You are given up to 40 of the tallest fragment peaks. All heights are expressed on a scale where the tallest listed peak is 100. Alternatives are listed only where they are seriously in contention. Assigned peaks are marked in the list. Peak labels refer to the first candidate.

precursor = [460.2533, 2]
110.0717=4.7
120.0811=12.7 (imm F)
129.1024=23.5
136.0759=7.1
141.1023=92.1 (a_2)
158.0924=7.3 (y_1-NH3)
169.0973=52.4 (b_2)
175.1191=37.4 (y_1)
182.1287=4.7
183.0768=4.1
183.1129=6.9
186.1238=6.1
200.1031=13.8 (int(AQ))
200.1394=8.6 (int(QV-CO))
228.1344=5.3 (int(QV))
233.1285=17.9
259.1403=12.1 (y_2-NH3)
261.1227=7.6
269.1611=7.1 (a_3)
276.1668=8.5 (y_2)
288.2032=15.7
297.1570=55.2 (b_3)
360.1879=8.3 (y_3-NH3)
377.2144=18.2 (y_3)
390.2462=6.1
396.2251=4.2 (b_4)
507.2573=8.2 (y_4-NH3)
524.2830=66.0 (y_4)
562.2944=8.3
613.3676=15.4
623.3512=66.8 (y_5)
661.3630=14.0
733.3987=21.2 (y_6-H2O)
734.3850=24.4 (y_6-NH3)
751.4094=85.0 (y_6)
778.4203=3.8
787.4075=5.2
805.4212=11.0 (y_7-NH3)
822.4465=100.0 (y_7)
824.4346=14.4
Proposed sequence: PAQVFTTR (secure)
PTMs: none | Theoretical neutral mass: 918.4923 Da | Matched intensity: 81% | Bonds covered: 7 of 7 | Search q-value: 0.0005 | Measured neutral mass: 918.492 Da | Residues whose order the peaks leave open: none

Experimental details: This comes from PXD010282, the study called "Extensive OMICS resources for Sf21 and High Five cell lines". Species in the dataset: Spodoptera frugiperda and Trichoplusia ni. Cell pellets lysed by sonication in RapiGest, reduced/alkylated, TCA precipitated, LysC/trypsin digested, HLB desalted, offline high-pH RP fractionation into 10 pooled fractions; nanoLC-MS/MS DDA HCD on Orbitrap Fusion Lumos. Recorded for this sample: strain: Sf21; material: cells; extract: tryptic peptides, high pH reversed-phase prefractionated; method: MaxQuant Andromeda peak list, HCD FTMS. The protein sample was treated with trypsin for digestion. Multiply charged fragments may be listed at their singly charged m/z, since the data were charge-deconvoluted.